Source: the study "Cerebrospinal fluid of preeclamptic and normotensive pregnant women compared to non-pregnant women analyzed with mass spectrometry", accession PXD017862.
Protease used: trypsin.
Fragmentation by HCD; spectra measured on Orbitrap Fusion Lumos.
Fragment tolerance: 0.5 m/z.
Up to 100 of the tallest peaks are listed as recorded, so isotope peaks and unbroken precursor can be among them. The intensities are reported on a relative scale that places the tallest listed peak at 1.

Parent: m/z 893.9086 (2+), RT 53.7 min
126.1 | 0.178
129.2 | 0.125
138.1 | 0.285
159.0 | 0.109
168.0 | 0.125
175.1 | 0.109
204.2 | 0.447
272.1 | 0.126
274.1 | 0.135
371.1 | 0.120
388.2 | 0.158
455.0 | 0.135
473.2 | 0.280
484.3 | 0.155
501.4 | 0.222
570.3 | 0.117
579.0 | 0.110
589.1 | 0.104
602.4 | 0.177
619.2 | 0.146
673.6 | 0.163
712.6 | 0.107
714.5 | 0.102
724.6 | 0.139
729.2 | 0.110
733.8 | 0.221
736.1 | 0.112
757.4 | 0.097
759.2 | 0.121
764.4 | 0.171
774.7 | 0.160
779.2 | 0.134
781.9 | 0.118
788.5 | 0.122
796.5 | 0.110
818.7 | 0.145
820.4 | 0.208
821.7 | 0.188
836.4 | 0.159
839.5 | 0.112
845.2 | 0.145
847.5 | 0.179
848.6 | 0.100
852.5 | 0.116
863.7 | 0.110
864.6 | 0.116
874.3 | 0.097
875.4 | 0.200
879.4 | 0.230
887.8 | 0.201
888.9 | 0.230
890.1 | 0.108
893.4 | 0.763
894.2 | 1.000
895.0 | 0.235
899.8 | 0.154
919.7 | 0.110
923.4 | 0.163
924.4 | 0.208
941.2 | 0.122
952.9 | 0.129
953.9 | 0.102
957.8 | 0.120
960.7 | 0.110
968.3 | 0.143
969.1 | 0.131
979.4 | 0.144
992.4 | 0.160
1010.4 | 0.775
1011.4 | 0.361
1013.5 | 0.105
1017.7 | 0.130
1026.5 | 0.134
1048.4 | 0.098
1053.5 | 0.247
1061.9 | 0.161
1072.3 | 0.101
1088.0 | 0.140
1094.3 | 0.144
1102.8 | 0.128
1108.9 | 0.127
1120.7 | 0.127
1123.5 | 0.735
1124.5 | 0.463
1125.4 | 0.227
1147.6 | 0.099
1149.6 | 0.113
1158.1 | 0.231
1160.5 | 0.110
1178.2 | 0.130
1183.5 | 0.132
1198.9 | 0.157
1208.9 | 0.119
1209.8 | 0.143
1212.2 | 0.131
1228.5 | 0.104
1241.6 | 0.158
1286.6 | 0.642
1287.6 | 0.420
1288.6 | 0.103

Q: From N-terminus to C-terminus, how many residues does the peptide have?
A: Its length is 16 residues.

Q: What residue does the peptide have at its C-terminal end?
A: Arginine, symbol R.

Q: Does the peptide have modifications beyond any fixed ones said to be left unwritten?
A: No reportable modification.

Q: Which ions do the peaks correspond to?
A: 175.1 (y(1) +R) | 272.1 (y(2) +P) | 473.2 (y(4) +SN) | 602.4 (y(5) +E) | 820.4 (y(7) +FA) | 923.4 (y(8) +C) | 1010.4 (y(9) +S) | 1123.5 (y(10) +L) | 1286.6 (y(11) +Y) | 757.4 (y(13)(2+) +NL) | 274.1 (b(3) +SGE) | 388.2 (b(4) +N) | 501.4 (b(5) +L) | 992.4 (y(9)-H2O) | 371.1 (b(4)-NH3) | 484.3 (b(5)-NH3) | 1011.4 (y(9) iso1) | 1124.5 (y(10) iso1) | 1287.6 (y(11) iso1)

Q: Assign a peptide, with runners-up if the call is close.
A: SGENLYLSCFAESNPR
Match confidence: 99%